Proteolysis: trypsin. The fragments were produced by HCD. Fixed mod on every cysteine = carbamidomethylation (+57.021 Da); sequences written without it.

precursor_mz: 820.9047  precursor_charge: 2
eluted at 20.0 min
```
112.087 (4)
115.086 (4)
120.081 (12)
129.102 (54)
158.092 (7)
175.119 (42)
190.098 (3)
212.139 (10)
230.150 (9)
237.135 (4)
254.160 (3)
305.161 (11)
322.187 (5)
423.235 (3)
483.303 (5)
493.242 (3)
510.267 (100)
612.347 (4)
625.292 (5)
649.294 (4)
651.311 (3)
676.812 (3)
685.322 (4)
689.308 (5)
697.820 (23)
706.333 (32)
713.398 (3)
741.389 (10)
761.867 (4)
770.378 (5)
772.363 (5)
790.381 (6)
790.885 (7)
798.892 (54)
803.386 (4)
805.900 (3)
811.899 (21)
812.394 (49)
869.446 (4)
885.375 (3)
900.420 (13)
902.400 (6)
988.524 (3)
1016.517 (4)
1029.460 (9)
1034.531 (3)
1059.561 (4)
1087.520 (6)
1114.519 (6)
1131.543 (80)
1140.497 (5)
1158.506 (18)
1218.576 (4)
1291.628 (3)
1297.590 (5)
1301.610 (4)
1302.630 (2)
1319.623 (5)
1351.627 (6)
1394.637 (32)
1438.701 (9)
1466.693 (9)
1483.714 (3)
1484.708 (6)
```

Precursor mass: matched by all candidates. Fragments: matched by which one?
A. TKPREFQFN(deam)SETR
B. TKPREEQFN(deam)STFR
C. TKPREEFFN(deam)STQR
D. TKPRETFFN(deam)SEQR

B, TKPREEQFN(deam)STFR. Matched b and y fragment ions: 10 for A, 21 for B, 11 for C and 10 for D.

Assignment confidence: secure
Fragment assignments: y1 = 175.119, y2 = 322.187, y3 = 423.235, y4 = 510.267, y5 = 625.292, y6 = 772.363, y7 = 900.420, y8 = 1029.460, y9 = 1158.506, y11^2 = 706.333, y12^2 = 770.378, b2 = 230.150, b4 = 483.303, b5 = 612.347, b6 = 741.389, b7 = 869.446, b8 = 1016.517, b9 = 1131.543, b10 = 1218.576, b11 = 1319.623, b12 = 1466.693, y1-NH3 = 158.092, y2-NH3 = 305.161, y4-NH3 = 493.242, y9-H2O = 1140.497, y10-NH3 = 1297.590, y10-NH3^2 = 649.294, y11-NH3 = 1394.637, y11-NH3^2 = 697.820, y12-NH3^2 = 761.867, b2-H2O = 212.139, b9-NH3 = 1114.519, b11-H2O = 1301.610, b11-H2O^2 = 651.311, a6 = 713.398, a8 = 988.524, a11 = 1291.628, a12 = 1438.701, p-H2O^2 = 811.899, p-NH3^2 = 812.394, int(PR) = 254.160, imm. R-NH3 = 112.087, imm. F = 120.081